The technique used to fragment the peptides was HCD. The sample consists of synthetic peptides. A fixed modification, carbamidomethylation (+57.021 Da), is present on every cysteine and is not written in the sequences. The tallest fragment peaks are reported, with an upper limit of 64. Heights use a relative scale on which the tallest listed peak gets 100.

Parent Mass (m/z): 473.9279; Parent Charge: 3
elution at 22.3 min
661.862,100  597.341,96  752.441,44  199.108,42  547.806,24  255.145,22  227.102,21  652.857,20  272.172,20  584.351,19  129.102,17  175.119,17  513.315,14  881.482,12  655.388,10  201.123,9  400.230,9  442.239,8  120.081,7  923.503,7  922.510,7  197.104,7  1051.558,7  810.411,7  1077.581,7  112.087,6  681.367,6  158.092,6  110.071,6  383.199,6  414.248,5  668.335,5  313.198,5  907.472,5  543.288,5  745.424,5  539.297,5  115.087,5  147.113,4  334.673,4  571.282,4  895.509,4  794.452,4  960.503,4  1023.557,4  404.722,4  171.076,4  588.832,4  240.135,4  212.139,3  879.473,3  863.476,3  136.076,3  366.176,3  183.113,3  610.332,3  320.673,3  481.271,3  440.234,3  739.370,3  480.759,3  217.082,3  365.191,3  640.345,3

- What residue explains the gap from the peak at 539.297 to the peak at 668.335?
  That is a gap of 129.038, so it matches glutamate (E) (residue mass 129.043).

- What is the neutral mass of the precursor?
  By the relation M = (m/z − 1.00728) × 3, M is 1418.762 Da.

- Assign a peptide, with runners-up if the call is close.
  PEVGREPAALQPR
ID confidence: 0.99

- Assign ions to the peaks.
  112.087 (immonium R-17), 158.092 (y1-17), 175.119 (y1), 199.108 (a2), 227.102 (b2), 240.135 (int PAA), 255.145 (y2-17), 272.172 (y2), 313.198 (int VGR), 334.673 (b6(2+)), 400.230 (y3), 442.239 (int EVGR), 513.315 (y4), 539.297 (b5), 547.806 (y10(2+)), 584.351 (y5), 588.832 (y11-17(2+)), 597.341 (y11(2+)), 640.345 (a6), 652.857 (y12-18(2+)), 655.388 (y6), 661.862 (y12(2+)), 668.335 (b6), 752.441 (y7), 863.476 (y8-18), 881.482 (y8), 1077.581 (y10-17)

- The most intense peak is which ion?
  Assignment for m/z 661.862: y12(2+), i.e. the last 12 residues (EVGREPAALQPR), charge 2+.

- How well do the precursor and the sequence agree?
  From the calculated m/z, 473.9283, an error of -0.8 ppm follows.

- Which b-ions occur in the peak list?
  b2, b5 and b6.

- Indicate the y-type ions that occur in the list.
  y1, y2, y3, y4, y5, y6, y7, y8, y10, y11 and y12.